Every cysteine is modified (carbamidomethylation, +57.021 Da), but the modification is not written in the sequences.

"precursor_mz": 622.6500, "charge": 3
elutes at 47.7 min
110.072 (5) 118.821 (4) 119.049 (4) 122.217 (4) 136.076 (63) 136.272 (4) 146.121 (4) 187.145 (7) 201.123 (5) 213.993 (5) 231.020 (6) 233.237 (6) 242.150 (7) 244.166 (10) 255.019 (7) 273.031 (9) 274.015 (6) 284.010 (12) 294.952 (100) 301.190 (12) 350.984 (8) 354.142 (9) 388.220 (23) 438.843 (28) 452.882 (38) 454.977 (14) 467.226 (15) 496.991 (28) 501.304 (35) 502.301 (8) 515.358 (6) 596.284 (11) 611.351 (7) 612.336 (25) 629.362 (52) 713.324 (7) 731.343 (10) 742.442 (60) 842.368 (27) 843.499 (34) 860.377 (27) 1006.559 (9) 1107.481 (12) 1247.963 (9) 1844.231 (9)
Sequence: DTHLYTEYTLQLSGPK
Probability correct: 0.99
Lower-ranked matches: none
Precursor error: +4.0 ppm
Bond coverage: 11 of 15
Protein's organism: Homo sapiens
Precursor neutral mass: 1864.928 Da
Identified fragments: 110.07 Imm-H, 136.08 Imm-Y, 201.12 int LS, 242.15 y5-H2O^2, 244.17 y2, 301.19 y3, 354.14 b3, 388.22 y4, 467.23 b4, 501.30 y5, 611.35 y6-H2O, 612.34 y6-NH3, 629.36 y6, 713.32 b6-H2O, 731.34 b6, 742.44 y7, 842.37 b7-H2O, 843.50 y8, 860.38 b7, 1006.56 y9

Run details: Organism: Homo sapiens. Enzyme used for proteolysis: trypsin. The fragments were produced by HCD.